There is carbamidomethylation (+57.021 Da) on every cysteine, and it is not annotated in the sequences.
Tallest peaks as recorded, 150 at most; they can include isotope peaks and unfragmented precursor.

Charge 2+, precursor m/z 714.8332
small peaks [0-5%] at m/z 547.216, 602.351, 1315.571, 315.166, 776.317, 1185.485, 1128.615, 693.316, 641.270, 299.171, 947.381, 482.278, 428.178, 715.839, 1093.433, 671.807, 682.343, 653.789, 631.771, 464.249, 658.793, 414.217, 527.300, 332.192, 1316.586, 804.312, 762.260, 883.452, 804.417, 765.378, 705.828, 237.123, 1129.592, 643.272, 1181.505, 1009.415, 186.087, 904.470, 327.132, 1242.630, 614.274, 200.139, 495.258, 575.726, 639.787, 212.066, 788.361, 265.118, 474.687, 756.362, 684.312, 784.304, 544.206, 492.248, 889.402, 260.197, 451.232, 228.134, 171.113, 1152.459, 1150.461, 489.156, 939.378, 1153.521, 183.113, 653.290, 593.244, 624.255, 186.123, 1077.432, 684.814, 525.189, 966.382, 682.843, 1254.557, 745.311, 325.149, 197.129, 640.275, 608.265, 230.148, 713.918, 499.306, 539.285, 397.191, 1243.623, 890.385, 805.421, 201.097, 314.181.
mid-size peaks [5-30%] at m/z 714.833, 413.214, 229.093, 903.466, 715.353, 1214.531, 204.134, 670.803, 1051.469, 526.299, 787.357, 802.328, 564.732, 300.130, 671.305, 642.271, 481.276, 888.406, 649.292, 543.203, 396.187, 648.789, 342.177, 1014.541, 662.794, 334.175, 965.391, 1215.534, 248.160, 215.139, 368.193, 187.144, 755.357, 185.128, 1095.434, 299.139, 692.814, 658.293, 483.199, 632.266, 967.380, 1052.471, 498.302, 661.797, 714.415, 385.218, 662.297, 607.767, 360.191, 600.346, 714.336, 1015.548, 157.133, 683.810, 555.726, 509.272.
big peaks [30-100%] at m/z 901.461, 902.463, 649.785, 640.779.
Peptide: LTYYTPEYQTK + a sodium ion in place of a proton (+21.982 Da) (site open)
Confidence: 90%
Observed mass: 1427.652 Da
Ions assigned: y2 (248.16) | y4 (539.29) | y6 (787.36) | y7 (888.41) | y8 (1051.47) | y9 (1214.53) | y9++ (607.77) | y10 (1315.57) | y10++ (658.29) | b2 (215.14) | b7 (890.39) | b9 (1181.51) | y2-H2O (230.15) | y10-H2O++ (649.29) | y10-NH3++ (649.79) | b2-H2O (197.13) | b3-H2O (360.19) | a2 (187.14) | a9 (1153.52) | p-H2O++ (705.83) | p++ (714.83) | internal TYY (428.18) | y9++ M+1 (608.27) | y10++ M+1 (658.79) | y6 M+1 (788.36) | y7 M+1 (889.40) | y8 M+1 (1052.47) | y9 M+1 (1215.53) | y10 M+1 (1316.59)

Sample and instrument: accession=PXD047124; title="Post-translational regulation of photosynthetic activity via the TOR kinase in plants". In terms of species, the sample is from Nicotiana benthamiana. For digestion, trypsin was used. Instrument = Q Exactive; fragmentation = HCD.